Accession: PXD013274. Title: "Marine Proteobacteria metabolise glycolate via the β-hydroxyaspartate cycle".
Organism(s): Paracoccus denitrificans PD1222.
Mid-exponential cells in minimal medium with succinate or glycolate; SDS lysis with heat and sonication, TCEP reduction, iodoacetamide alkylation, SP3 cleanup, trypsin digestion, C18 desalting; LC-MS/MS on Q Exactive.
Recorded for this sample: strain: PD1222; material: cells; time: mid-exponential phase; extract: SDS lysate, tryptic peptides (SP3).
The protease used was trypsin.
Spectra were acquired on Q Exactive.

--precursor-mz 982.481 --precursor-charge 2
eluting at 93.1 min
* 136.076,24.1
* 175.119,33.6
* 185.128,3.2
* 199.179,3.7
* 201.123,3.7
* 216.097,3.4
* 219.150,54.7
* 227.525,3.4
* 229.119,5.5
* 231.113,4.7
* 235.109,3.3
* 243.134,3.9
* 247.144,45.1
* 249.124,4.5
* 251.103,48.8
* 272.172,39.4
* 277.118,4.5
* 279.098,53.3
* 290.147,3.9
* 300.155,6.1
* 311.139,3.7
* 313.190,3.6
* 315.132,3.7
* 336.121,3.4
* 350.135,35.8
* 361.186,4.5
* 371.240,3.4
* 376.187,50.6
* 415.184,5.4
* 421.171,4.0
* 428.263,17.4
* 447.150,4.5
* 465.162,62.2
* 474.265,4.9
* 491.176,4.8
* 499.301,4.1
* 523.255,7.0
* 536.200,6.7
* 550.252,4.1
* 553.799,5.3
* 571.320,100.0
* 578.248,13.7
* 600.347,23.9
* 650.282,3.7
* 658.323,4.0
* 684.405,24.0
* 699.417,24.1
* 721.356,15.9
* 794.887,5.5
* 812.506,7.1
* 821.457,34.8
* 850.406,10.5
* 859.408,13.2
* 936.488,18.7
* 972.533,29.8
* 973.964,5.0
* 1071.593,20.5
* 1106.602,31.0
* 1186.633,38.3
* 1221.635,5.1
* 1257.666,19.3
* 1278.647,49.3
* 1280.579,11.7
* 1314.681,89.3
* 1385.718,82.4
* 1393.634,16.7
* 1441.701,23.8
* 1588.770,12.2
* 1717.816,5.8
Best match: FVEFYGDGLDHLPLADR
Match probability: 0.99
PTMs: none
Chemical formula: C91H130N22O27
Bond coverage: 14 of 16
Peak assignments: {"imm. Y": 136.076, "y(1)": 175.119, "int(LA)": 185.128, "int(VE-CO)": 201.123, "a(2)": 219.150, "int(VE)": 229.119, "b(2)": 247.144, "int(EF-CO)": 249.124, "int(EF)": 277.118, "y(2)": 290.147, "int(LAD)": 300.155, "int(FY)": 311.139, "int(YGD)": 336.121, "y(3)": 361.186, "b(3)": 376.187, "y(4)": 474.265, "b(4)": 523.255, "y(10)++": 553.799, "y(5)": 571.320, "y(6)": 684.405, "y(13)++": 721.356, "y(14)++": 794.887, "y(7)": 821.457, "y(15)-H2O++": 850.406, "y(15)++": 859.408, "y(8)": 936.488, "prec-NH3++": 973.964, "y(10)": 1106.602, "y(11)": 1221.635, "y(12)": 1278.647, "b(11)": 1280.579, "b(12)": 1393.634, "y(13)": 1441.701, "y(14)": 1588.770, "y(15)": 1717.816}